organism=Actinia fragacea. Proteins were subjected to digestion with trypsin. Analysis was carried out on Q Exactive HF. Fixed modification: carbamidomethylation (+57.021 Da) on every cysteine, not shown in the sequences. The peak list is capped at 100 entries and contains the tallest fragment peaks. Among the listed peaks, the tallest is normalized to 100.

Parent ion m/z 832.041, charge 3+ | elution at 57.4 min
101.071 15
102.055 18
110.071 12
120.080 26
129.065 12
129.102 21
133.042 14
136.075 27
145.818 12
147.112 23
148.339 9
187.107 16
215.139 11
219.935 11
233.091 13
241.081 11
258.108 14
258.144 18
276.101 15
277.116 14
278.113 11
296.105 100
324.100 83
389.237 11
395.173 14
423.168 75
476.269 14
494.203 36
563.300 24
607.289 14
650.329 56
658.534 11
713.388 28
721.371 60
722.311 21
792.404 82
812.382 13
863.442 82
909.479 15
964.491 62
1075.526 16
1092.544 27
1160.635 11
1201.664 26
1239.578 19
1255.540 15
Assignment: CYVALDFEQEM[Oxidation]QTAAASSSLEK (0.99)
Mods: oxidation on M11
Theoretical neutral mass: 2493.1040 Da
Bonds covered: 16 of 21
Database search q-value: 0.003
Neutral mass: 2493.101 Da
Annotated peaks: 101.071 imm(Q), 102.055 imm(E), 120.080 imm(F), 129.102 y1-18, 133.042 a1, 136.075 imm(Y), 147.112 y1, 258.108 internal-EQ, 258.144 y2-18, 276.101 internal-M[Oxidation]Q, 277.116 internal-FE, 296.105 a2, 324.100 b2, 389.237 y3, 395.173 a3, 423.168 b3, 476.269 y4, 494.203 b4, 563.300 y5, 607.289 b5, 650.329 y6, 721.371 y7, 722.311 b6, 792.404 y8, 863.442 y9, 964.491 y10, 1075.526 y11-17, 1092.544 y11, 1239.578 y12